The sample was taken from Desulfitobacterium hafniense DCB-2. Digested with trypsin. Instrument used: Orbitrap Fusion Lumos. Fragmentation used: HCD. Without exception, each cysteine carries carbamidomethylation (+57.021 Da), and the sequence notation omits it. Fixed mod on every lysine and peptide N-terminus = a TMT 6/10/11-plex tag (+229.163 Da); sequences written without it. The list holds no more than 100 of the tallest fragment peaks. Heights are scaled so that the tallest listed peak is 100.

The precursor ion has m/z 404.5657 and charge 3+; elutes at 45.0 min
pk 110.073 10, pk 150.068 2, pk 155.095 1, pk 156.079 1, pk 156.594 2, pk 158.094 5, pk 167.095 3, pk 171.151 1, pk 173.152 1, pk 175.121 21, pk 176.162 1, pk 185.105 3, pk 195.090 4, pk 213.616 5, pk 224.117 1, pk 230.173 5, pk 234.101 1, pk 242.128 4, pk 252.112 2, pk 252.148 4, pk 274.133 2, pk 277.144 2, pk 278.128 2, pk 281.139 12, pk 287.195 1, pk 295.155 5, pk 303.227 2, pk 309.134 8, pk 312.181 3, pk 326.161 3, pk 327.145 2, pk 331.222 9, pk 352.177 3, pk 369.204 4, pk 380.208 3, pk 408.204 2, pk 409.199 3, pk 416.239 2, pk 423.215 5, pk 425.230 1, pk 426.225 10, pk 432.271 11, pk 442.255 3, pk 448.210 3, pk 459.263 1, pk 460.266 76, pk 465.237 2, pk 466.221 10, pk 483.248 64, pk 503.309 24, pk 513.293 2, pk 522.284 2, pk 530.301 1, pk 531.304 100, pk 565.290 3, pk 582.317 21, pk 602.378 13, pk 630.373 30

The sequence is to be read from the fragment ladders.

With a charge of 3+, the precursor at m/z 404.5657 amounts to 1210.675 Da as a neutral molecule.

Reading from the C-terminal end, the y series starts at water plus a proton (19.018):
y1 175.121: +156.103 = R
y2 312.181: +137.060 = H
y3 369.204: +57.023 = G
y4 426.225: +57.021 = G
y5 483.248: +57.023 = G
y6 582.317: +99.069 = V
The whole peptide (MH+) lies 629.37 above the last y ion, matching a gap that this step does not resolve

Reading the b ions from the N-terminus, with a proton (1.007) as the start:
b1 331.222: +330.215 = T with the terminal +229.16
b2 460.266: +129.044 = E
b3 531.304: +71.038 = A
b4 630.373: +99.069 = V

The spectrum is assigned to TEAVVGGGHR, calculated mass 1210.662 Da.

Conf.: 99%
Assignments:
175.121: y1
312.181: y2
156.594: y2^2+
369.204: y3
185.105: y3^2+
426.225: y4
213.616: y4^2+
483.248: y5
242.128: y5^2+
582.317: y6
331.222: b1
460.266: b2
531.304: b3
630.373: b4
158.094: y1-NH3
295.155: y2-NH3
352.177: y3-NH3
409.199: y4-NH3
466.221: y5-NH3
565.290: y6-NH3
442.255: b2-H2O
513.293: b3-H2O
303.227: a1
432.271: a2
503.309: a3
602.378: a4
167.095: GH-CO internal
195.090: GH internal
252.112: GGH internal
309.134: GGGH internal
110.073: imm H
230.173: tag ion